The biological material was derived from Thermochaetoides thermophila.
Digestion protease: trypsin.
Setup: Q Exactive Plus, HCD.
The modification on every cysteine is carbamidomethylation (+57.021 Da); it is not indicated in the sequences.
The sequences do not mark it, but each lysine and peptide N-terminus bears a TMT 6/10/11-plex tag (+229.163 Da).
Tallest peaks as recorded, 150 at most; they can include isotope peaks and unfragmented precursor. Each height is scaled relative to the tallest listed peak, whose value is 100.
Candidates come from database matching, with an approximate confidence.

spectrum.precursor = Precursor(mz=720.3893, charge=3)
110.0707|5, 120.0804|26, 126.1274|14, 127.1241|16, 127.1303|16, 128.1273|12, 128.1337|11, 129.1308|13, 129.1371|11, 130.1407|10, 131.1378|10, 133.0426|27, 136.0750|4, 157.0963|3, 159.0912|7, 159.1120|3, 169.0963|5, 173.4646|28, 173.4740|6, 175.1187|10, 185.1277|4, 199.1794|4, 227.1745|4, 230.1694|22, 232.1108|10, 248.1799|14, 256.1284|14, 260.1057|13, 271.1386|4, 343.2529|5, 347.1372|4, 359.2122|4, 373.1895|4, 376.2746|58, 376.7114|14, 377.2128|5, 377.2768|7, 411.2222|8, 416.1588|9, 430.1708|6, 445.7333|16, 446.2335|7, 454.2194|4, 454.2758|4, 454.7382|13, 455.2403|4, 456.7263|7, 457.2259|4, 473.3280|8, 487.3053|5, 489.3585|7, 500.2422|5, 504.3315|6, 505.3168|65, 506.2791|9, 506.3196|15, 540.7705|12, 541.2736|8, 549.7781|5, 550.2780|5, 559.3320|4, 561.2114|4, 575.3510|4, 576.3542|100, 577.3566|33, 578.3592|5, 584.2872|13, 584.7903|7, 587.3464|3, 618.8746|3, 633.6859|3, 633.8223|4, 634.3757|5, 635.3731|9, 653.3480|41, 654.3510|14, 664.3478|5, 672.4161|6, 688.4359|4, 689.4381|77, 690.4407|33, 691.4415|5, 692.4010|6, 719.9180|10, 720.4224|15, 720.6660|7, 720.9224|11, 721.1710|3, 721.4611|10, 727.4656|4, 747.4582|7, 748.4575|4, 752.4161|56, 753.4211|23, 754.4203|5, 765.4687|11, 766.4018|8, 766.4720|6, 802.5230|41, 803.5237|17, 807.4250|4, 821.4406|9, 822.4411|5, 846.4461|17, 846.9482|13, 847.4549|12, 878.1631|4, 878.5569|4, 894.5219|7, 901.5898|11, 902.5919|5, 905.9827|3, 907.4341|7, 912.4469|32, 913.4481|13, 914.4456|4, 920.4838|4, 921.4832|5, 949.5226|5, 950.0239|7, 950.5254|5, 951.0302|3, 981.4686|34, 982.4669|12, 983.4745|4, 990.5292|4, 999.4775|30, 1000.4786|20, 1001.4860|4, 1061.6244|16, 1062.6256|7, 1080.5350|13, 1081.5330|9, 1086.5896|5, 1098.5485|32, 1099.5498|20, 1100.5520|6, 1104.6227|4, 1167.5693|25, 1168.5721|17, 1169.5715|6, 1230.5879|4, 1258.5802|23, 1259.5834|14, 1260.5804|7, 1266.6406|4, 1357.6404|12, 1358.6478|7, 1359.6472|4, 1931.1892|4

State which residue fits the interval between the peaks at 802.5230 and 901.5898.
A gap of 99.0668 fits valine (V), residue mass 99.0684.

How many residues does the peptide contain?
14 residues.

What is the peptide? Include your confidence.
EFFVCSVCVILAEK
Confidence: 99%

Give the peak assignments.
376.2746 y1
505.3168 y2
576.3542 y3
689.4381 y4
802.5230 y5
901.5898 y6
1061.6244 y7
359.2122 b1
506.2791 b2
653.3480 b3
752.4161 b4
912.4469 b5
999.4775 b6
1098.5485 b7
1258.5802 b8
1357.6404 b9
487.3053 y2-H2O
559.3320 y3-NH3
672.4161 y4-NH3
981.4686 b6-H2O
1080.5350 b7-H2O
1230.5879 a8
185.1277 internal-LA
199.1794 internal-IL-CO
227.1745 internal-IL
232.1108 internal-VC-CO
260.1057 internal-VC
347.1372 internal-VCS
373.1895 internal-CVI
120.0804 F immonium
133.0426 C(cam) immonium
230.1694 tag ion
126.1274 reporter ion
127.1241 reporter ion
127.1303 reporter ion
128.1273 reporter ion
128.1337 reporter ion
129.1308 reporter ion
129.1371 reporter ion
130.1407 reporter ion
131.1378 reporter ion
377.2768 y1 iso1
506.3196 y2 iso1
577.3566 y3 iso1
578.3592 y3 iso2
654.3510 b3 iso1
690.4407 y4 iso1
691.4415 y4 iso2
753.4211 b4 iso1
754.4203 b4 iso2
803.5237 y5 iso1
902.5919 y6 iso1
913.4481 b5 iso1
914.4456 b5 iso2
982.4669 b6-H2O iso1
983.4745 b6-H2O iso2
1000.4786 b6 iso1
1001.4860 b6 iso2
1062.6256 y7 iso1
1081.5330 b7-H2O iso1
1099.5498 b7 iso1
1100.5520 b7 iso2
1259.5834 b8 iso1
1260.5804 b8 iso2
1358.6478 b9 iso1
1359.6472 b9 iso2

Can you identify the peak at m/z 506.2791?
You are looking at b2 at m/z 506.2791, which corresponds to the first 2 residues (EF), charge 1+.

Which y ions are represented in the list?
y1, y2, y3, y4, y5, y6 and y7.

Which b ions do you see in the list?
b1, b2, b3, b4, b5, b6, b7, b8 and b9.

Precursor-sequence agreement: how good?
The m/z calculates to 720.3930, so the error is -5.2 ppm.